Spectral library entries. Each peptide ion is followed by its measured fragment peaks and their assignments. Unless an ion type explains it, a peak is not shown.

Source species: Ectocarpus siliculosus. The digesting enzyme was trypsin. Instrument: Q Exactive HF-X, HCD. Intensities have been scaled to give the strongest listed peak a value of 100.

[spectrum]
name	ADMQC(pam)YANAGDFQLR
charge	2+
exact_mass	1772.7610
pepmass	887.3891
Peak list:
136.0760; 20 (immonium Y),
175.1194; 32 (y1),
187.0718; 10 (b2),
219.0805; 5 (internal DM-28),
247.0748; 5 (internal DM),
260.1069; 41 (internal MQ),
275.1174; 4 (internal QC(pam)-28),
288.2034; 15 (y2),
290.1167; 5 (a3),
300.1020; 6 (b3-18),
303.1128; 8 (internal QC(pam)),
310.1219; 10 (internal C(pam)Y-28),
318.1117; 20 (b3),
338.1165; 6 (internal C(pam)Y),
375.1312; 8 (internal DMQ),
409.1541; 10 (internal C(pam)YA),
416.2627; 16 (y3),
428.1579; 6 (b4-18),
434.1534; 7 (internal MQC(pam)),
446.1701; 19 (b4),
563.3315; 46 (y4),
620.2158; 14 (b5),
678.3579; 11 (y5),
719.8310; 13 (y12-18^2+),
735.3805; 65 (y6),
806.4180; 50 (y7),
903.4315; 8 (y8-17),
920.4598; 77 (y8),
974.4748; 10 (y9-17),
991.4969; 100 (y9),
1137.5364; 7 (y10-17),
1154.5607; 83 (y10),
1328.6091; 74 (y11),
1439.6290; 6 (y12-17),
1456.6704; 7 (y12)
Conf.: 90%

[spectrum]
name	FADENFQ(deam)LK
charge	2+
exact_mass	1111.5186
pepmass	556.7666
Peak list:
84.0814; 5 (immonium K-17),
86.0971; 13 (immonium L/I),
102.0554; 2 (immonium E),
120.0811; 100 (immonium F),
129.1025; 9 (y1-18),
130.0865; 5 (y1-17),
147.1129; 9 (y1),
159.0762; 1 (internal AD-28),
187.0713; 1 (internal AD),
191.1179; 38 (a2),
219.1130; 13 (b2),
234.1235; 4 (internal NF-28),
245.0748; 3 (internal DE),
260.1969; 7 (y2),
262.1195; 3 (internal NF),
277.1190; 2 (internal FQ(deam)),
334.1413; 3 (b3),
359.1201; 4 (internal DEN),
371.2278; 3 (y3-18),
389.2418; 3 (y3),
391.1613; 3 (internal ENF),
506.1883; 3 (internal DENF),
536.3098; 3 (y4),
650.3541; 3 (y5),
761.3824; 1 (y6-18),
779.3949; 5 (y6),
894.4207; 18 (y7),
965.4576; 11 (y8)
Conf.: 98%

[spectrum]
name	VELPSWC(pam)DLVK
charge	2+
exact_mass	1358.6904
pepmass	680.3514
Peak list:
102.0554; 6 (immonium E),
129.1026; 11 (y1-18),
130.0865; 5 (y1-17),
147.1130; 12 (y1),
157.0974; 4 (internal PS-28),
159.0918; 5 (immonium W),
183.1491; 4 (internal LP-28),
185.0924; 7 (internal PS),
201.1236; 35 (a2),
211.1438; 4 (internal LP),
229.1185; 100 (b2),
246.1816; 2 (y2),
342.2032; 6 (b3),
359.2660; 3 (y3),
371.1742; 2 (internal PSW),
403.1668; 2 (internal C(pam)DL),
474.2969; 3 (y4),
509.7551; 41 (y8^2+),
566.2989; 8 (y9^2+),
648.3408; 7 (y5),
773.3252; 6 (internal PSWC(pam)DL),
834.4179; 10 (y6),
921.4481; 17 (y7),
1000.5018; 3 (y8-18),
1018.5024; 49 (y8),
1131.5892; 6 (y9)
Conf.: 90%

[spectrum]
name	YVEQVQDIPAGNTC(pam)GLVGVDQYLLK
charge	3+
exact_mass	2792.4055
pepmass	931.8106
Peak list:
226.1183; 5 (internal PAG),
228.1340; 5 (internal QV),
235.1440; 16 (a2),
240.0983; 5 (internal EQ-18),
244.0924; 12 (internal QD),
258.1083; 8 (internal EQ),
260.1964; 12 (y2),
263.1389; 13 (b2),
339.1643; 7 (internal VEQ-18),
340.1607; 15 (internal PAGN),
343.1609; 8 (internal VQD),
345.1593; 7 (internal C(pam)GL),
357.1758; 16 (internal VEQ),
373.2798; 9 (y3),
392.1813; 11 (b3),
441.2082; 11 (internal PAGNT),
456.2460; 6 (internal VEQV),
471.2171; 5 (internal QVQD),
520.2397; 24 (b4),
536.3453; 8 (y4),
591.3160; 6 (a5),
602.2842; 8 (b5-17),
619.3085; 22 (b5),
664.4051; 12 (y5),
747.3684; 8 (b6),
779.4310; 24 (y6),
844.3876; 5 (b7-18),
862.3922; 21 (b7),
878.5019; 11 (y7),
900.9641; 8 (y17-18^2+),
901.4679; 13 (y17-17^2+),
909.9731; 33 (y17^2+),
935.5186; 100 (y8),
947.4811; 5 (a8),
957.4615; 7 (b8-18),
958.4564; 10 (b8-17),
975.4764; 35 (b8),
1034.5872; 47 (y9),
1147.6704; 7 (y10),
1204.6941; 29 (y11),
1378.7418; 16 (y12),
1479.7909; 5 (y13)
Conf.: 90%

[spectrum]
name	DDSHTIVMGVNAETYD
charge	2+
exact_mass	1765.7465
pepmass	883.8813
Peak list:
129.1023; 9 (internal GV-28),
136.0759; 100 (immonium Y),
157.0966; 5 (internal GV),
158.0920; 7 (internal NA-28),
186.0874; 20 (internal NA),
201.0869; 10 (internal AE),
203.1022; 5 (internal ET-28),
213.0870; 12 (internal ET-18),
231.0979; 4 (internal ET),
237.1234; 61 (internal TY-28),
265.1183; 43 (internal TY),
271.1404; 9 (internal GVN),
284.1245; 13 (internal AET-18),
297.1082; 54 (y2),
302.1346; 7 (internal AET),
315.1307; 13 (internal NAE),
398.1602; 21 (y3),
402.1810; 7 (internal MGVN),
416.1779; 9 (internal NAET),
455.1511; 11 (b4),
478.7136; 6 (b9^2+),
528.2430; 8 (b10^2+),
538.1895; 14 (b5-18),
556.1988; 38 (b5),
585.2633; 12 (b11^2+),
611.7800; 5 (b12-18^2+),
620.7856; 31 (b12^2+),
641.2906; 8 (a6),
651.2726; 28 (b6-18),
669.2838; 41 (b6),
740.3541; 6 (a7),
750.3431; 13 (b7-18),
768.3518; 71 (b7),
881.3774; 6 (b8-18),
899.3922; 34 (b8),
956.4124; 41 (b9),
1027.4803; 8 (a10),
1055.4839; 38 (b10),
1169.5225; 17 (b11),
1240.5590; 14 (b12),
1369.6049; 14 (b13),
1452.6372; 13 (b14-18),
1470.6586; 6 (b14)
Conf.: 99%